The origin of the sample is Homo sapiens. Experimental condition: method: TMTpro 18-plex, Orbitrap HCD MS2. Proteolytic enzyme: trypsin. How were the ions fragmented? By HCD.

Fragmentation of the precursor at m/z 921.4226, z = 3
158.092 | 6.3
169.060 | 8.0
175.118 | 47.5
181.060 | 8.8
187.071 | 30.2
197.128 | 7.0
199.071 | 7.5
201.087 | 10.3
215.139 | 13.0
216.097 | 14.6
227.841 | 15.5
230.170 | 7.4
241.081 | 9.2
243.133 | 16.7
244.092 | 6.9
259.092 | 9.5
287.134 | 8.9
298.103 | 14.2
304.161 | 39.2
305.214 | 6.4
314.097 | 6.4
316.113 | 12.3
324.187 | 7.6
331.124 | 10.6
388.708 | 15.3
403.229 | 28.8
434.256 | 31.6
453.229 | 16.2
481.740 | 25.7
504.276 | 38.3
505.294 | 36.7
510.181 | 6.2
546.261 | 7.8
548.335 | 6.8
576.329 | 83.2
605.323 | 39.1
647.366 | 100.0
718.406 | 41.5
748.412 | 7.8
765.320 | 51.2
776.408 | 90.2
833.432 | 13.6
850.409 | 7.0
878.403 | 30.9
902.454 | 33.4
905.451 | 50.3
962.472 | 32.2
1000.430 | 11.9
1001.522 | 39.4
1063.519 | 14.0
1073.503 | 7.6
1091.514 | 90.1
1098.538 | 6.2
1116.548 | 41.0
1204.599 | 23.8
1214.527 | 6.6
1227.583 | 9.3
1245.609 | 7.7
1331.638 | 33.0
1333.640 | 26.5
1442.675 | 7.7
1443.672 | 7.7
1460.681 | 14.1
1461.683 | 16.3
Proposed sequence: [TMTpro]-EAAAEEGELESQDVS[Phospho]DLTTVER
Confidence in the match: 0.99
Alternatives: none in contention
Chemical formula: C104[13C]7H182N27[15N]2O50P | Error: -1.6 ppm | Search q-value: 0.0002 | Source protein: Transcription initiation factor TFIID subunit 11 (TAF11, Q15544) | Protein positions: 50-71 | Taxon: Homo sapiens | Observed mass: 2761.246 Da | Order not shown by the fragments: S11-Q12, D13-V14
Labelled peaks: 158.092 y1-NH3, 169.060 int. EG-H2O, 175.118 y1, 187.071 int. EG, 197.128 int. LT-H2O, 201.087 int. AE, 215.139 int. LT, 216.097 int. SQ, 241.081 int. EE-H2O, 243.133 int. EL, 244.092 int. QD, 259.092 int. EE, 287.134 y2-NH3, 298.103 int. EEG-H2O, 304.161 y2, 305.214 intact tag, 316.113 int. EEG, 331.124 int. SQD, 403.229 y3, 434.256 b1, 504.276 y4, 505.294 b2, 548.335 a3, 576.329 b3, 605.323 y5, 647.366 b4, 718.406 y6, 748.412 a5, 776.408 b5, 833.432 y7, 902.454 y8-H3PO4, 905.451 b6, 962.472 b7, 1000.430 y8, 1001.522 y9-H3PO4, 1063.519 a8, 1073.503 b8-H2O, 1091.514 b8, 1116.548 y10-H3PO4, 1204.599 b9, 1214.527 y10, 1331.638 y12-H3PO4, 1333.640 b10, 1460.681 y13-H3PO4, 1461.683 y13-H3PO4 isotope